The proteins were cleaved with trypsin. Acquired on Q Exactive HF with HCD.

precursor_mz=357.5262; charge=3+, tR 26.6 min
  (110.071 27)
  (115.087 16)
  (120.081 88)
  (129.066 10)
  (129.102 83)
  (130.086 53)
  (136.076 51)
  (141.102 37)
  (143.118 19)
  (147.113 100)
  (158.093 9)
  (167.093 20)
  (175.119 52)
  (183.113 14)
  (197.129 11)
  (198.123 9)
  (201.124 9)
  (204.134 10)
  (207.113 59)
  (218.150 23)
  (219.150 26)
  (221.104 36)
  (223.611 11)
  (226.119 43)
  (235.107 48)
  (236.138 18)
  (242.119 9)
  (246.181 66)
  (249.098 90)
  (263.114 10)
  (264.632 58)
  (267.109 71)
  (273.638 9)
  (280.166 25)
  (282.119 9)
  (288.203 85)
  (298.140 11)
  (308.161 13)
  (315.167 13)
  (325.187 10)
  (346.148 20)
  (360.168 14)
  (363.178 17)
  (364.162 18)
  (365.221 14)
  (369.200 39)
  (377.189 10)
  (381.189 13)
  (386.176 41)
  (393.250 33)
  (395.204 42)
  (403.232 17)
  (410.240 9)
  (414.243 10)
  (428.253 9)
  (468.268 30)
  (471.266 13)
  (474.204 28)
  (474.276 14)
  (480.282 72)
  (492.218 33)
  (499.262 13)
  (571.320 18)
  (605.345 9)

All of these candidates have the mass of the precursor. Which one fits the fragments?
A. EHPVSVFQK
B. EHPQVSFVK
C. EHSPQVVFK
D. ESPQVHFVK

(B)
Ion types: b and y; matched: 4 for A, 9 for B, 5 for C and 5 for D.

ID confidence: 99%
Fragment ions:
- 147.113: y1
- 249.098: b2-H2O
- 120.081: Imm-F
- 129.102: y1-H2O
- 480.282: y4
- 267.109: b2
- 246.181: y2
- 130.086: y1-NH3
- 393.250: y3
- 492.218: b4
- 110.071: Imm-H
- 346.148: b3-H2O
- 364.162: b3
- 363.178: int(HPQ)
- 471.266: y8++
- 315.167: int(QVS)
- 197.129: y3++
- 325.187: int(PQV)